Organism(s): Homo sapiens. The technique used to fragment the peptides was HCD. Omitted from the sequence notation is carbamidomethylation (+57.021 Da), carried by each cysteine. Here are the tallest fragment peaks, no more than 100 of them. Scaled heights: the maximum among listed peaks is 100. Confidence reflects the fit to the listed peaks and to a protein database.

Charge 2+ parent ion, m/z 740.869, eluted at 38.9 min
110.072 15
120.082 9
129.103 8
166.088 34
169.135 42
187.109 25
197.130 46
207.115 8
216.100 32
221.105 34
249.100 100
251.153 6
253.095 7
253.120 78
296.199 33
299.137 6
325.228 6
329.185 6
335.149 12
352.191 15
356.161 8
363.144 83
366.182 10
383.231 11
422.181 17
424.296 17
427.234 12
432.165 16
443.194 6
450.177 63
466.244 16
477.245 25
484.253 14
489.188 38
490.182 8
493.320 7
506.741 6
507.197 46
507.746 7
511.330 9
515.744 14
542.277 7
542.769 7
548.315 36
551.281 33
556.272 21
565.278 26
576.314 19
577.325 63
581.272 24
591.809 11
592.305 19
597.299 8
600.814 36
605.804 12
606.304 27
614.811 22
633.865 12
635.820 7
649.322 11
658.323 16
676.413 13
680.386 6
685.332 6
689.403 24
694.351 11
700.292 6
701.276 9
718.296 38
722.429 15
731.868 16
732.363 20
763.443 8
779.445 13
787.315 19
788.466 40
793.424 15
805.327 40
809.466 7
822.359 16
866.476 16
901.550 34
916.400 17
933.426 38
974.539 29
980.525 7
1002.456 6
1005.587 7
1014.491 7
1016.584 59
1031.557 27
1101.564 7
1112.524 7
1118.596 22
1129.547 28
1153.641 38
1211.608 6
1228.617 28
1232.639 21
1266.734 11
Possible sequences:
1. [Gln->pyro-Glu]-QHNSGPNSKPVVSF (very strong, 99%)
Modified residues: cyclisation to pyroglutamate on the N-terminus
Chemical formula: C65H97N19O21
Intensity explained: 65%
Backbone bonds with an ion: 11 of 13
Taxon: Homo sapiens
Stretches of unproven order: Q1-H2, P6-N7
Fragment ions: y1+ at 166.088 | y2+ at 253.120 | y3+ at 352.191 | y5+ at 548.315 | y6+ at 676.413 | y7+ at 763.443 | y9+ at 974.539 | y10+ at 1031.557 | y11+ at 1118.596 | y12+ at 1232.639 | b2+ at 249.100 | b3+ at 363.144 | b4+ at 450.177 | b5+ at 507.197 | b7+ at 718.296 | b8+ at 805.327 | b9+ at 933.426 | b10++ at 515.744 | b11+ at 1129.547 | b11++ at 565.278 | b12+ at 1228.617 | b12++ at 614.811 | b13++ at 658.323 | y11-NH3+ at 1101.564 | y11-NH3++ at 551.281 | b4-H2O+ at 432.165 | b5-H2O+ at 489.188 | b7-H2O+ at 700.292 | b7-NH3+ at 701.276 | b8-H2O+ at 787.315 | b9-NH3+ at 916.400 | b10-H2O++ at 506.741 | b11-NH3+ at 1112.524 | b11-H2O++ at 556.272 | b12-H2O++ at 605.804 | b12-NH3++ at 606.304 | b13-H2O++ at 649.322 | a2+ at 221.105 | a3+ at 335.149 | a4+ at 422.181 | precursor-H2O++ at 731.868 | precursor-NH3++ at 732.363 | internal-PV-CO at 169.135 | internal-VS at 187.109 | internal-PV at 197.130 | internal-PVV at 296.199 | internal-PNS at 299.137 | internal-KPV at 325.228 | internal-NSGP at 356.161 | internal-PVVS at 383.231 | internal-KPVV at 424.296 | internal-PNSK at 427.234 | Imm-H at 110.072 | Imm-F at 120.082